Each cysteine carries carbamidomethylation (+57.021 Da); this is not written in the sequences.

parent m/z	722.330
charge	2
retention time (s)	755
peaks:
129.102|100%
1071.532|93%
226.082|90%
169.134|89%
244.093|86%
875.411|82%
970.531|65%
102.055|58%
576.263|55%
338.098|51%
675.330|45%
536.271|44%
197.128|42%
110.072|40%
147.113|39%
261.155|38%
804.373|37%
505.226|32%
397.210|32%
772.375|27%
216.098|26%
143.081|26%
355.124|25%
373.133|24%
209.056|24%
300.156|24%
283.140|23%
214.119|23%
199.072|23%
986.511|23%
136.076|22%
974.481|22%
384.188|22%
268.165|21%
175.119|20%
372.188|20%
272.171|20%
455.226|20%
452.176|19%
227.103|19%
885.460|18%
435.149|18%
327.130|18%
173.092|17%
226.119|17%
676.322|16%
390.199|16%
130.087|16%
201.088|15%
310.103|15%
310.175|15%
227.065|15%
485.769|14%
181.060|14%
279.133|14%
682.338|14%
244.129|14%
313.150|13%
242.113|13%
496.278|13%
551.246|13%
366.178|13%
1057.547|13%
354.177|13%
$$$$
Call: ENEPVAEVADENK
Assignment confidence: near certain
Other contenders: nothing close
Measured neutral mass: 1442.645 Da
Peak identities:
m/z 129.102: y1-H2O
m/z 1071.532: y10
m/z 226.082: b2-H2O
m/z 169.134: internal PV-CO
m/z 244.093: b2
m/z 875.411: y8
m/z 102.055: a1
m/z 576.263: y5
m/z 675.330: y6
m/z 536.271: y10 2+
m/z 197.128: internal PV
m/z 147.113: y1
m/z 261.155: y2
m/z 804.373: y7
m/z 505.226: y4
m/z 397.210: internal EPVA
m/z 216.098: a2
m/z 355.124: b3-H2O
m/z 373.133: b3
m/z 300.156: internal VAE
m/z 974.481: y9
m/z 268.165: internal PVA
m/z 372.188: y3-H2O
m/z 452.176: b4-H2O
m/z 227.103: internal EP
m/z 173.092: internal AE-CO
m/z 390.199: y3
m/z 130.087: y1-NH3
m/z 201.088: internal AE
m/z 227.065: b2-NH3
m/z 244.129: y2-NH3
m/z 496.278: internal PVAEV
m/z 551.246: b5-H2O

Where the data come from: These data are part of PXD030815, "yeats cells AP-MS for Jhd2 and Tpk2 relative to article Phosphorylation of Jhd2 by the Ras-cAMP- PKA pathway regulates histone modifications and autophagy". Biological source: Saccharomyces cerevisiae. Sample conditions: material: affinity-purified protein complexes from cell lysate; medium: YPD rich medium; time: grown to OD600 1.0; extract: anti-FLAG or IgG bead affinity purification, on-bead trypsin digest. Proteins were cut into peptides with trypsin. Fragmentation by HCD; spectra measured on Q Exactive HF.